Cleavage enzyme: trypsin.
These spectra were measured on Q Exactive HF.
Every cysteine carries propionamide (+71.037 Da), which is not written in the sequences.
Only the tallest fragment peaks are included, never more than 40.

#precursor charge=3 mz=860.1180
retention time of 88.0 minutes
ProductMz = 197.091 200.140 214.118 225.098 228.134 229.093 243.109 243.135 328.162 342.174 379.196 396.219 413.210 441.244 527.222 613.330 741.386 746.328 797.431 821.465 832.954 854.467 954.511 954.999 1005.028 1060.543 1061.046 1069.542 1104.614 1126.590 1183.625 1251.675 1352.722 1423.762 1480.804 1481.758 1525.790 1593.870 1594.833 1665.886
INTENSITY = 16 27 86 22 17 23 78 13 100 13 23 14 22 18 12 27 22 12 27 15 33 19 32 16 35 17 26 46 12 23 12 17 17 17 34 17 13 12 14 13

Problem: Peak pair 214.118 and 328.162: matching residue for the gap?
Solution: For a gap of 114.044, the match is asparagine (N), with residue mass 114.043.

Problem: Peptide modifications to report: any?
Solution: The answer is no.

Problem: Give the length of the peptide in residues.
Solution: Length: 24 residues.

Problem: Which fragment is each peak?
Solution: y2 (243.109), y4 (413.210), y6 (613.330), y7 (741.386), y8 (854.467), y10 (1104.614), y11 (1251.675), y12 (1352.722), y13 (1423.762), y14 (1480.804), y15 (1593.870), y15^2 (797.431), y16^2 (832.954), y18^2 (954.511), y19^2 (1005.028), y20^2 (1069.542), b2 (214.118), b3 (328.162), b4 (441.244), y2-H2O (225.098), y20-H2O^2 (1060.543), y20-NH3^2 (1061.046), b2-NH3 (197.091), internal NI-CO (200.140), internal NI (228.134), internal NN (229.093), internal IE (243.135), internal NNI (342.174)

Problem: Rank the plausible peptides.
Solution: VNNIETGWALGATFHLLQSLGISH
P(correct): 99%